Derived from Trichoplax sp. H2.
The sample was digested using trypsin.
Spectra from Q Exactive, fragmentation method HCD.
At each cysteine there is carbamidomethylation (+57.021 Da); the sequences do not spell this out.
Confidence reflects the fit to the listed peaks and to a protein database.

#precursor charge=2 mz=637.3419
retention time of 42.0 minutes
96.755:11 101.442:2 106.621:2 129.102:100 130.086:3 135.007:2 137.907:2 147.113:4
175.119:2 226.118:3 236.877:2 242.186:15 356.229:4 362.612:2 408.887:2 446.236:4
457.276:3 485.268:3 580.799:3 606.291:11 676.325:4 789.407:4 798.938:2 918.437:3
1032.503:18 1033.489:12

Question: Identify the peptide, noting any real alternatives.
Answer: LKNEITEQGNK
Chance of being right: 0.99
Competing matches: none close

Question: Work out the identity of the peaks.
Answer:
| m/z | ion |
|---|---|
| 129.102 | y1-H2O |
| 1032.503 | y9 |
| 242.186 | b2 |
| 789.407 | y7 |
| 446.236 | y4 |
| 147.113 | y1 |
| 356.229 | b3 |
| 676.325 | y6 |
| 580.799 | y10(2+) |
| 130.086 | y1-NH3 |
| 457.276 | a4 |
| 485.268 | b4 |